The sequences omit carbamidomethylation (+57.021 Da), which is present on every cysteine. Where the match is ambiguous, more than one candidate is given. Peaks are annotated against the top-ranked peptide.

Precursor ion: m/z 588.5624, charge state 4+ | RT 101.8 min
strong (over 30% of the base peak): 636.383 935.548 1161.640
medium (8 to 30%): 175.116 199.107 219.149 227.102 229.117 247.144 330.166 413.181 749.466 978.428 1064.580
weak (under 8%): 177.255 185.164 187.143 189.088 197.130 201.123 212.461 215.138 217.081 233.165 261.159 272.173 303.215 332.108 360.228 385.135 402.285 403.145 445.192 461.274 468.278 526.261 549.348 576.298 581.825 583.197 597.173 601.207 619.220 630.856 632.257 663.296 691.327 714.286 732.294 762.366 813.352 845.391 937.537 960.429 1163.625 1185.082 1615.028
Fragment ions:
549.348: y(5)
636.383: y(6) +S
749.466: y(7) +L
935.548: y(8) +W
468.278: y(8)^2
1064.580: y(9) +E
1161.640: y(10) +P
630.856: y(11)^2 +V
247.144: b(2) +VF
360.228: b(3) +I
461.274: b(4) +T
576.298: b(5) +D
691.327: b(6) +D
762.366: b(7) +A
978.428: b(9) +TD
845.391: b(8)-18
960.429: b(9)-18
219.149: a(2)
187.143: internal-IT-28
189.088: internal-TD-28
197.130: internal-VP
199.107: internal-PE-28
201.123: internal-LS
215.138: internal-IT
217.081: internal-TD
227.102: internal-PE
229.117: internal-DL
233.165: internal-FI-28
261.159: internal-FI
330.166: internal-ITD
332.108: internal-TDD
403.145: internal-TDDA
413.181: internal-PEW
445.192: internal-ITDD
Peptide call: VFITDDATDLVPEWLSFVKGV
Chance of being right: 0.99
Modifications: none; Calculated mass: 2350.2097 Da; Precursor error: +4.6 ppm; Bonds covered: 14 of 20; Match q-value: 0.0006; Protein match: Histidine kinase/HSP90-like ATPase domain-containing protein (SMACR_04445, A0A8S8ZWW4); Protein positions: 347-367

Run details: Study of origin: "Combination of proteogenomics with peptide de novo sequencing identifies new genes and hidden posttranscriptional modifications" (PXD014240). The sample analysed here came from Sordaria macrospora. Protease for the digest: trypsin.